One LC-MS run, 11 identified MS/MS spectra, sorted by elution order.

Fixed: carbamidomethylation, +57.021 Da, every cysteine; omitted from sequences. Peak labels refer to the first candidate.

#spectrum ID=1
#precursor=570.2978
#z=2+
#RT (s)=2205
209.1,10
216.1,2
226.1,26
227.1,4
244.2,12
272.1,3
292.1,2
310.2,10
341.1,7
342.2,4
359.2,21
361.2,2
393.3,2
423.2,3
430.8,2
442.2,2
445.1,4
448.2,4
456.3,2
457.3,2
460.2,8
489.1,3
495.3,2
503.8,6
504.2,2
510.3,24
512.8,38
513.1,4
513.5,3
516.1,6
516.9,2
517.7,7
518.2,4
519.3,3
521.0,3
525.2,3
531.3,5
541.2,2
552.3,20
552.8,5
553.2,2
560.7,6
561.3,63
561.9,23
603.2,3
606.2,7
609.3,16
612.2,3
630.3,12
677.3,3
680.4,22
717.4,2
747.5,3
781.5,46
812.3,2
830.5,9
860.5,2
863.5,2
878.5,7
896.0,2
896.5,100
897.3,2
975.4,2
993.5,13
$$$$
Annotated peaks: 310.2 [y2 +YK], 423.2 [y3 +L], 510.3 [y4 +S], 609.3 [y5 +V], 680.4 [y6 +A], 781.5 [y7 +T], 896.5 [y8 +D], 512.8 [y9 2+ +K], 244.2 [b2 +DK], 359.2 [b3 +D], 460.2 [b4 +T], 531.3 [b5 +A], 630.3 [b6 +V], 830.5 [b8 +SL], 993.5 [b9 +Y], 292.1 [y2-H2O], 878.5 [y8-H2O], 226.1 [b2-H2O], 341.1 [b3-H2O], 442.2 [b4-H2O], 216.1 [a2], 561.3 [parent-H2O 2+], 897.3 [y8 iso1]
ID: DKDTAVSLYK (99%)
Formula: C50H82N12O18
Matched intensity: 72%

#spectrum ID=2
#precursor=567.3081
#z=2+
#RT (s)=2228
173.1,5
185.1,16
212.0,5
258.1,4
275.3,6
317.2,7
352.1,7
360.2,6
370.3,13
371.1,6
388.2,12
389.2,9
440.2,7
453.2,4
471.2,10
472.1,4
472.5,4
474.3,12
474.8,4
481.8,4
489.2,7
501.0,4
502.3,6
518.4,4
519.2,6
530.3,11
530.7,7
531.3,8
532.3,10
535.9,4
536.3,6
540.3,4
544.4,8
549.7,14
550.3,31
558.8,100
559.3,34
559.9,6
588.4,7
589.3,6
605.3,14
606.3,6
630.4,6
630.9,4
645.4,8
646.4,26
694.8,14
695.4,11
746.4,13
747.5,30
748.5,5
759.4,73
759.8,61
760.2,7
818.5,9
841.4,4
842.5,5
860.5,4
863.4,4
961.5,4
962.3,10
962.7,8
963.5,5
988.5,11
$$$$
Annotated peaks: 275.3 [y2 +QK], 588.4 [y5 +SLL], 645.4 [y6 +G], 746.4 [y7 +T], 961.5 [y10 +GSA], 173.1 [b2 +AT], 317.2 [b4 +GS], 489.2 [b6 +AT], 258.1 [y2-NH3], 370.3 [y3-H2O], 212.0 [b3-H2O], 471.2 [b6-H2O], 841.4 [b10-H2O], 360.2 [a5], 605.3 [a8], 388.2 [b5 or y3], 558.8 [parent-H2O 2+], 472.1 [b6-H2O iso1]
ID: ATGSATGSLLQK (99%)
Formula: C47H84N14O18
Matched intensity: 30%

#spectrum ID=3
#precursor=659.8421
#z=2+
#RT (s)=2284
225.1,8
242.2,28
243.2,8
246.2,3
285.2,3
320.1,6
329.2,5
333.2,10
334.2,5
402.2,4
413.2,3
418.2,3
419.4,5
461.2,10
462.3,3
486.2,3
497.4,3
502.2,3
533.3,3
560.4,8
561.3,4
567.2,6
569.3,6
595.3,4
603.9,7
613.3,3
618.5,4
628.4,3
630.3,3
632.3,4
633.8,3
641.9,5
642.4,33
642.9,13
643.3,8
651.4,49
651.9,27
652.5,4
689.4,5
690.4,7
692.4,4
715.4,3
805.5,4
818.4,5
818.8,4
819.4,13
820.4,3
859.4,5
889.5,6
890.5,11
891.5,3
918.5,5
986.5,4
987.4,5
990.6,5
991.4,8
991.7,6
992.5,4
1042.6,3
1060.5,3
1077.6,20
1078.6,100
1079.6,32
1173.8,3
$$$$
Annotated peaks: 246.2 [y2 +VK], 333.2 [y3 +S], 461.2 [y4 +Q], 560.4 [y5 +V], 689.4 [y6 +E], 818.4 [y7 +E], 889.5 [y8 +A], 990.6 [y9 +T], 1077.6 [y10 +S], 242.2 [b2 +IQ], 329.2 [b3 +S], 630.3 [b6 +TAE], 986.5 [b9 +EVQ], 1060.5 [y10-NH3], 225.1 [b2-NH3], 413.2 [b4-NH3], 613.3 [b6-NH3], 402.2 [a4], 462.3 [y4 iso1], 561.3 [y5 iso1]
ID: IQSTAEEVQSVK (99%)
Formula: C55H95N15O22
Matched intensity: 24%

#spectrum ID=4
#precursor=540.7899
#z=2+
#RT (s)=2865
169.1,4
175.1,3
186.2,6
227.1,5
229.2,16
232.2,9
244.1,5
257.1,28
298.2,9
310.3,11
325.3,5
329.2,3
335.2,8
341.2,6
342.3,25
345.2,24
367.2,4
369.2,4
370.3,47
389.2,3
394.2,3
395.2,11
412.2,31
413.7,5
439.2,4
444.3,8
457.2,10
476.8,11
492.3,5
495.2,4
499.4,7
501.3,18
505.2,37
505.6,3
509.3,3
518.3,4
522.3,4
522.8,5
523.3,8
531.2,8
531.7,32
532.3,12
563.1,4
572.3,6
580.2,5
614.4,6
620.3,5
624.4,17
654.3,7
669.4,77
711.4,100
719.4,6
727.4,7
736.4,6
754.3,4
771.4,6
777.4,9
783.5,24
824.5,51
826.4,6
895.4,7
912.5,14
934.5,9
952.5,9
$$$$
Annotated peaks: 175.1 [y1 +R], 232.2 [y2 +G], 345.2 [y3 +I], 444.3 [y4 +V], 501.3 [y5 +G], 572.3 [y6 +A], 669.4 [y7 +P], 335.2 [y7 2+], 783.5 [y8 +N], 912.5 [y9 +E], 505.2 [y10 2+ +P], 169.1 [b2 +AP], 298.2 [b3 +E], 412.2 [b4 +N], 509.3 [b5 +P], 580.2 [b6 +A], 736.4 [b8 +GV], 895.4 [y9-NH3], 394.2 [b4-H2O], 395.2 [b4-NH3], 492.3 [b5-NH3], 620.3 [b7-NH3], 719.4 [b8-NH3], 531.7 [parent-H2O 2+]
ID: APENPAGVIGR (99%)
Formula: C46H77N15O15
Matched intensity: 42%

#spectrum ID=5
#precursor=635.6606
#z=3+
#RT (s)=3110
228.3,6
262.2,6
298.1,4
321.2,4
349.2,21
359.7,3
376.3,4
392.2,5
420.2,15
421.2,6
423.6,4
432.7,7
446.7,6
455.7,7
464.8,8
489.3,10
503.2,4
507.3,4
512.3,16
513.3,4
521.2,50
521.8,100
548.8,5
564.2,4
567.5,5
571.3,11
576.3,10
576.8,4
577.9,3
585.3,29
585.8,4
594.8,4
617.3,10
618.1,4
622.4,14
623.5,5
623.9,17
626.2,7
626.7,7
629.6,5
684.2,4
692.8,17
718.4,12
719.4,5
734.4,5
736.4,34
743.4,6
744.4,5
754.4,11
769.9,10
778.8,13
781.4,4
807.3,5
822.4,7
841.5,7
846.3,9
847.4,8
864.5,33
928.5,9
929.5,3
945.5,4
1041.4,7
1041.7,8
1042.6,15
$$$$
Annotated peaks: 262.2 [y2 +SR], 349.2 [y3 +S], 420.2 [y4 +A], 521.2 [y5 +T], 622.4 [y6 +T], 736.4 [y7 +N], 864.5 [y8 +Q], 432.7 [y8 2+], 489.3 [y9 2+ +L], 321.2 [b6 2+], 754.4 [b7 +L], 841.5 [b8 +S], 928.5 [b9 +S], 464.8 [b9 2+], 1041.7 [b10 +L], 585.3 [b11 2+ +Q], 692.8 [b13 2+ +NT], 778.8 [b15 2+ +TA], 503.2 [y5-H2O], 718.4 [y7-H2O], 623.9 [y12-H2O 2+], 512.3 [b10-H2O 2+], 769.9 [b15-H2O 2+], 576.3 [y11 2+ or b11-H2O 2+], 421.2 [y4 iso1], 623.5 [y6 iso1], 929.5 [b9 iso1]
ID: QRVEAGLSSLQNTTASSR (98%)
Formula: C76H133N27O30
Matched intensity: 56%

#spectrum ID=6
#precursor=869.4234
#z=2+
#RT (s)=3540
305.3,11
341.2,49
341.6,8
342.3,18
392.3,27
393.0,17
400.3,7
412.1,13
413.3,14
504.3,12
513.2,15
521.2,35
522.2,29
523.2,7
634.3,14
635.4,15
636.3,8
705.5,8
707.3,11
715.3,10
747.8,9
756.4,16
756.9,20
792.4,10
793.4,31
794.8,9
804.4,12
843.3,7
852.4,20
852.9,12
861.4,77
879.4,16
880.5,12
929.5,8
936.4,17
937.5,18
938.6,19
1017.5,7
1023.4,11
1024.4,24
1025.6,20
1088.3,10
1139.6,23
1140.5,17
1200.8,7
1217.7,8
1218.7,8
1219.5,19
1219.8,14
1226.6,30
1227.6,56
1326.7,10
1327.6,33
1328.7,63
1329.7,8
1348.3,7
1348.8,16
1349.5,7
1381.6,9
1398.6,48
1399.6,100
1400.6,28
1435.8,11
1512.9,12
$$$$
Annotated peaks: 305.3 [y3 +GTK], 392.3 [y4 +S], 521.2 [y5 +E], 634.3 [y6 +I], 705.5 [y7 +A], 792.4 [y8 +S], 879.4 [y9 +S], 936.4 [y10 +G], 1023.4 [y11 +S], 1326.7 [y14 +TSD], 341.2 [b3 +NLI], 412.1 [b4 +A], 513.2 [b5 +T], 715.3 [b7 +SD], 1217.7 [b13], 504.3 [y5-NH3], 929.5 [b10-NH3], 1200.8 [b13-NH3], 1328.7 [b14-H2O], 1329.7 [b14-H2O iso1]
ID: NLIATSDSGSSAIESGTK (99%)
Formula: C70H120N20O31
Matched intensity: 28%

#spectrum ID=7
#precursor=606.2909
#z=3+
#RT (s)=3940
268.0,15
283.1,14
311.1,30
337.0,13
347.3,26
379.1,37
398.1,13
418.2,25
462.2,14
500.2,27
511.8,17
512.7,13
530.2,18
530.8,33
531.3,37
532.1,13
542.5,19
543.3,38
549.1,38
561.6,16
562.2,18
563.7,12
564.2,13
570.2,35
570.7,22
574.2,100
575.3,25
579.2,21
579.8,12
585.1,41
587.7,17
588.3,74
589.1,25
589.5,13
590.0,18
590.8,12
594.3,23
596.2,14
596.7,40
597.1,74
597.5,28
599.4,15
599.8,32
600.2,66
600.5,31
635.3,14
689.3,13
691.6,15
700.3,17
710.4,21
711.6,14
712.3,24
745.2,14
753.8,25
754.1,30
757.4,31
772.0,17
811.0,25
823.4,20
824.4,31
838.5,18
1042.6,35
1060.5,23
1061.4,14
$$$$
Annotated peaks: 347.3 [y3 +GDR], 418.2 [y4 +A], 531.3 [y5 +L], 757.4 [y7 +PE], 710.4 [y13 2+], 754.1 [y14 2+ +S], 311.1 [b2 +M[+15.9949]Y], 398.1 [b3 +S], 1060.5 [b9], 530.8 [b9 2+], 700.3 [b12 2+ +PEL], 283.1 [a2], 532.1 [y5 iso1], 1061.4 [b9 iso1]
ID: M[+15.9949]YSLLHANNPELAGDR (99%)
Formula: C77H121N23O26S
Matched intensity: 20%

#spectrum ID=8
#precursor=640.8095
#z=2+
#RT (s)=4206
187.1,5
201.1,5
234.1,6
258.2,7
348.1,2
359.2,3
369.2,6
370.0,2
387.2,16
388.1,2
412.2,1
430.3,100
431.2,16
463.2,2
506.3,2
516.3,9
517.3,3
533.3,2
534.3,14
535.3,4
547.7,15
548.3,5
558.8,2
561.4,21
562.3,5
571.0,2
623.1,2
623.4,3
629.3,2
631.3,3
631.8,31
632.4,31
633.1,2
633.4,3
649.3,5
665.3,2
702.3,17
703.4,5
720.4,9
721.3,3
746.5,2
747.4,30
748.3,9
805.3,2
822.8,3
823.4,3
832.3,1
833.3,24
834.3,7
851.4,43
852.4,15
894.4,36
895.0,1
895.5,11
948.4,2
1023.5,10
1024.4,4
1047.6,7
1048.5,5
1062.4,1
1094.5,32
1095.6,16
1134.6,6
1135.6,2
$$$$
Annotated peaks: 234.1 [y2 +SK], 430.3 [y4 +PV], 561.4 [y5 +M], 632.4 [y6 +A], 747.4 [y7 +D], 894.4 [y8 +F], 1023.5 [y9 +E], 1094.5 [y10 +A], 547.7 [y10 2+], 187.1 [b2 +SV], 258.2 [b3 +A], 387.2 [b4 +E], 534.3 [b5 +F], 649.3 [b6 +D], 720.4 [b7 +A], 851.4 [b8 +M], 1047.6 [b10 +PV], 1134.6 [b11 +S], 369.2 [b4-H2O], 516.3 [b5-H2O], 631.3 [b6-H2O], 702.3 [b7-H2O], 833.3 [b8-H2O], 359.2 [a4], 823.4 [a8], 631.8 [parent-H2O 2+], 370.0 [b4-H2O iso1], 388.1 [b4 iso1], 431.2 [y4 iso1], 535.3 [b5 iso1], 562.3 [y5 iso1], 721.3 [b7 iso1], 748.3 [y7 iso1], 834.3 [b8-H2O iso1], 852.4 [b8 iso1], 1024.4 [y9 iso1], 1048.5 [b10 iso1], 1095.6 [y10 iso1], 1135.6 [b11 iso1]
ID: SVAEFDAMPVSK (99%)
Formula: C56H89N13O19S
Matched intensity: 90%

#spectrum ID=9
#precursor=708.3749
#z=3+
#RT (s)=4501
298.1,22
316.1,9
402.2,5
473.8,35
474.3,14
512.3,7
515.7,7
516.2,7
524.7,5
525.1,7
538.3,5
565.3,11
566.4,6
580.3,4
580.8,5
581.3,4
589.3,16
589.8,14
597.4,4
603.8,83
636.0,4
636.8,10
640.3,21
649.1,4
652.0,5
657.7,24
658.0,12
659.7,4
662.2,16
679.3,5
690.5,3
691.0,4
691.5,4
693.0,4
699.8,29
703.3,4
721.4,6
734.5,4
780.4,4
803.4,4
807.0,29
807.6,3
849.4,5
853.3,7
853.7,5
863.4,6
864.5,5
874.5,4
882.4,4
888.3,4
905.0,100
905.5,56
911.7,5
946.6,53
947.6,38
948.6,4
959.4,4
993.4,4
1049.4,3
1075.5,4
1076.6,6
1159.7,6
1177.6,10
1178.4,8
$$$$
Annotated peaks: 402.2 [y3 +NIR], 565.3 [y4 +Y], 946.6 [y8], 473.8 [y8 2+], 1075.5 [y9 +E], 538.3 [y9 2+], 905.0 [y16 2+], 721.4 [b7], 1177.6 [b11], 589.3 [b11 2+], 298.1 [b3-NH3], 657.7 [b13-H2O 2+], 947.6 [y8 iso1], 1178.4 [b11 iso1]
ID: EGKPPLVQQAEPGNIYNIR (90%)
Formula: C94H151N27O29
Matched intensity: 41%

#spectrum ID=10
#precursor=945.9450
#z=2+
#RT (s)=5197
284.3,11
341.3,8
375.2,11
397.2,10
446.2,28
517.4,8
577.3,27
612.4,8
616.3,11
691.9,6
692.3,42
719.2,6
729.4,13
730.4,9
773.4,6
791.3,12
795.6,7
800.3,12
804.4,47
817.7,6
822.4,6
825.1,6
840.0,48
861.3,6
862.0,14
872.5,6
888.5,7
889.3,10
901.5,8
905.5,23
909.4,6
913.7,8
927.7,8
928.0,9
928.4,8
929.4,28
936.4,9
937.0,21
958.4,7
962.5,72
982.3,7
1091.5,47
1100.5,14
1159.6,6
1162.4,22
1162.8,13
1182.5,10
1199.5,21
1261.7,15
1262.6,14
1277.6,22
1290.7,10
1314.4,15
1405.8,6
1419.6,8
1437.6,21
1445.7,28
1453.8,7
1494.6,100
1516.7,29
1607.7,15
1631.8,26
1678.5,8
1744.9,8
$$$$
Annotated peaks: 375.2 [y3 +DLK], 446.2 [y4 +A], 577.3 [y5 +M], 692.3 [y6 +D], 791.3 [y7 +V], 905.5 [y8 +N], 962.5 [y9 +G], 1091.5 [y10 +E], 1162.4 [y11 +A], 1277.6 [y12 +D], 1437.6 [y13 +C], 719.2 [y13 2+], 1494.6 [y14 +G], 1607.7 [y15 +I], 804.4 [y15 2+], 840.0 [y16 2+ +A], 889.3 [y17 2+ +V], 284.3 [b3 +IVA], 397.2 [b4 +I], 729.4 [b7 +GCD], 800.3 [b8 +A], 929.4 [b9 +E], 1100.5 [b11 +GN], 1199.5 [b12 +V], 1445.7 [b14 +DM], 1516.7 [b15 +A], 1631.8 [b16 +D], 1744.9 [b17 +L], 773.4 [y7-H2O], 888.5 [y8-NH3], 1419.6 [y13-H2O], 1182.5 [b12-NH3], 901.5 [a9], 958.4 [a10], 937.0 [parent-H2O 2+]
ID: IVAIGCDAEGNVDMADLK (99%)
Formula: C78H131N21O29S2
Matched intensity: 77%

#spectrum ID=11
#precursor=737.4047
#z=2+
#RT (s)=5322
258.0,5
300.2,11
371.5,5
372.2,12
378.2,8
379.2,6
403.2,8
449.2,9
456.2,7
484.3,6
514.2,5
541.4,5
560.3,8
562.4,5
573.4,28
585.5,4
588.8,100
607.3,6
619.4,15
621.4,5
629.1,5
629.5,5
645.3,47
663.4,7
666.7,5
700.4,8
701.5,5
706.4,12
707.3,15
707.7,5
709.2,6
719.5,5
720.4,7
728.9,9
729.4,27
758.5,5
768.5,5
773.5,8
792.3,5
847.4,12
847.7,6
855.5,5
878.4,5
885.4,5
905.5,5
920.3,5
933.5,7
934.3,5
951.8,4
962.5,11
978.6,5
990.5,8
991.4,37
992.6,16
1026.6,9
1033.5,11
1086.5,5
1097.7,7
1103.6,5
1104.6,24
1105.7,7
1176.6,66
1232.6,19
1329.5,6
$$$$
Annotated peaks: 378.2 [y3 +CAK], 449.2 [y4 +A], 562.4 [y5 +L], 619.4 [y6 +G], 706.4 [y7 +S], 933.5 [y10 +GGL], 990.5 [y11 +G], 1103.6 [y12 +I], 258.0 [b3 +SVA], 484.3 [b5 +II], 541.4 [b6 +G], 768.5 [b9 +GGL], 855.5 [b10 +S], 1086.5 [y12-NH3], 456.2 [a5], 934.3 [y10 iso1]
ID: SVAIIGGGLSGLACAK (90%)
Formula: C63H112N18O20S
Matched intensity: 15%

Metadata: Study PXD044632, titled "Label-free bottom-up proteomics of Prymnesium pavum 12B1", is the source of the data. The sample analysed here came from Prymnesium parvum. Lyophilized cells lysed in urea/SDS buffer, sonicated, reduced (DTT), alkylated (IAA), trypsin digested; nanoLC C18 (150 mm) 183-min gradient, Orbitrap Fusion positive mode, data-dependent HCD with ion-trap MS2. Experimental condition: strain: 12B1; material: lyophilized cell pellet; extract: tryptic peptides (urea/SDS lysate). Proteins were proteolysed with trypsin. Instrument and fragmentation method: Orbitrap Fusion, CID. Fragment m/z values are accurate only to about 0.5.